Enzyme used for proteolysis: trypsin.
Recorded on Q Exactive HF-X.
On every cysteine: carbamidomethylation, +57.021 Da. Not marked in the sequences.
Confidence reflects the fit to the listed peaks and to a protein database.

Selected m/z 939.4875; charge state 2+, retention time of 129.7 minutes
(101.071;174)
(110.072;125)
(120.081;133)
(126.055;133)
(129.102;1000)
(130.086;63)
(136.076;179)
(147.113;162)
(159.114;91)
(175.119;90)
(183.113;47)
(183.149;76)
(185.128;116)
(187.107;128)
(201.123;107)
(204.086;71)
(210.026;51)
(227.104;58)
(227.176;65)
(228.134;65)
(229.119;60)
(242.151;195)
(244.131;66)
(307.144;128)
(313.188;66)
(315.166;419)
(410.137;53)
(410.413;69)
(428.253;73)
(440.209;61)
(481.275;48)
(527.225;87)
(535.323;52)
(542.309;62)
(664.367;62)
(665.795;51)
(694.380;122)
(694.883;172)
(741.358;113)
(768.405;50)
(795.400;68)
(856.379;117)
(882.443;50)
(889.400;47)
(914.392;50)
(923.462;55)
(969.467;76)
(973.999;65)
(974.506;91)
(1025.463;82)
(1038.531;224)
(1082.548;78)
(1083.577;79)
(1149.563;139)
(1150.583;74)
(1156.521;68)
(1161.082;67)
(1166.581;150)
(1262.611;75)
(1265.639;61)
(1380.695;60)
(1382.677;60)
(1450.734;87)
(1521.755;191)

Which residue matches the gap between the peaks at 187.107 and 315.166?
The gap amounts to 128.059; the matching residue is glutamine (Q) at residue mass 128.059.

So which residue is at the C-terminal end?
Lysine (K)

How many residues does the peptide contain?
A total of 17 residues.

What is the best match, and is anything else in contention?
* SVQIANVQGSVMEQFLK (99%)

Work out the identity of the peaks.
imm(Q) at 101.071, imm(F) at 120.081, y1-H2O at 129.102, y1-NH3 at 130.086, y1 at 147.113, a2 at 159.114, b2 at 187.107, internal GSV at 244.131, internal QIA at 313.188, b3 at 315.166, b4 at 428.253, b5-H2O at 481.275, y4 at 535.323, y5 at 664.367, b7-H2O at 694.380, y6 at 795.400, y9 at 1038.531, b11 at 1083.577, y10-NH3 at 1149.563, y10 at 1166.581, y13 at 1450.734

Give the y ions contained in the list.
y1, y4, y5, y6, y9, y10 and y13.